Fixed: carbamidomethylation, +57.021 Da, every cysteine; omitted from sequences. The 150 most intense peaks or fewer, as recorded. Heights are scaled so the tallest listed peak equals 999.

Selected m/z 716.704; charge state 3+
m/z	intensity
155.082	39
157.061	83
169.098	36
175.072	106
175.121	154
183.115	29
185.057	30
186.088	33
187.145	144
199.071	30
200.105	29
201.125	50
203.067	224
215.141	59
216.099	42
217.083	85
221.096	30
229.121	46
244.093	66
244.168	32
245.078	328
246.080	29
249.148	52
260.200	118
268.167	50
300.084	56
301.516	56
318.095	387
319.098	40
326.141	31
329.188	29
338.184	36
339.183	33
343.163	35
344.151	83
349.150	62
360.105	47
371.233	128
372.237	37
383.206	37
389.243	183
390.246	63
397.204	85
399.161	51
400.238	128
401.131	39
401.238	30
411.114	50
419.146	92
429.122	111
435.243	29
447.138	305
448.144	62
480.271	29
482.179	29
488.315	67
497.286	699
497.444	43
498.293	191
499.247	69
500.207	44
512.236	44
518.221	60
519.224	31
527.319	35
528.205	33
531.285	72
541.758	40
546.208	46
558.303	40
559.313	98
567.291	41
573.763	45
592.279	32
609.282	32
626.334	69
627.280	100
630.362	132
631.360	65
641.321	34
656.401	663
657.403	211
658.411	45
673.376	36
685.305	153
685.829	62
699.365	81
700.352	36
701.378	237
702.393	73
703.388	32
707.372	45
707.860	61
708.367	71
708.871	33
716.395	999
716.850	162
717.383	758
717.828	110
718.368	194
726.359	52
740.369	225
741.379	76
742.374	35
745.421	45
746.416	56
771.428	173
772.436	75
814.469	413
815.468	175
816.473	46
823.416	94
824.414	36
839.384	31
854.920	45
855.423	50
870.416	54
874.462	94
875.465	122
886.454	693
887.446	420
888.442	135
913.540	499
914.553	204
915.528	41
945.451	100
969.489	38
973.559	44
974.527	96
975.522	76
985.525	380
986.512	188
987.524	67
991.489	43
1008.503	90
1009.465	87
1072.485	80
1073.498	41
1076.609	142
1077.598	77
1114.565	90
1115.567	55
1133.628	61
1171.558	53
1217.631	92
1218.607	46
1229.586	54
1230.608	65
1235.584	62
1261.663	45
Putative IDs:
  DATSK(me2)VALVYGQM(ox)NEPPGAR [80%]
Measured neutral mass: 2147.090 Da
Annotated peaks:
y1 175.121
y5++ 249.148
internal YGQ 349.150
y4-NH3 383.206
y4 400.238
y4 iso1 401.238
y5 497.286
y5 iso1 498.293
b5 531.285
b11-H2O++ 558.303
y11-H2O++ 609.282
y6 626.334
b6 630.362
b6 iso1 631.360
b7 701.378
y7 740.369
y7 iso1 741.379
b8 814.469
b8 iso1 815.468
b8 iso2 816.473
y8-CH4SO 823.416
y8-CH4SO iso1 824.414
b9 913.540
y19-NH3++ 1008.503
y10 1072.485
y10 iso1 1073.498
b10 1076.609
b11 1133.628
y11-CH4SO 1171.558
b12 1261.663

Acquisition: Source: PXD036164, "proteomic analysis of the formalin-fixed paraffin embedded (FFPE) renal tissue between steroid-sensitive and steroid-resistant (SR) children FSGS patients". The sample was prepared from Homo sapiens. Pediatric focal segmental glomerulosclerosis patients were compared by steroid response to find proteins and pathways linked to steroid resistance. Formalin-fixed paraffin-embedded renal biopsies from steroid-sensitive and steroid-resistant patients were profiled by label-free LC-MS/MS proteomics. The sample: material: kidney biopsy, formalin-fixed paraffin-embedded; clinical group: focal segmental glomerulosclerosis (children). Digestion was done with trypsin. MS instrument: Q Exactive HF | fragmentation: HCD.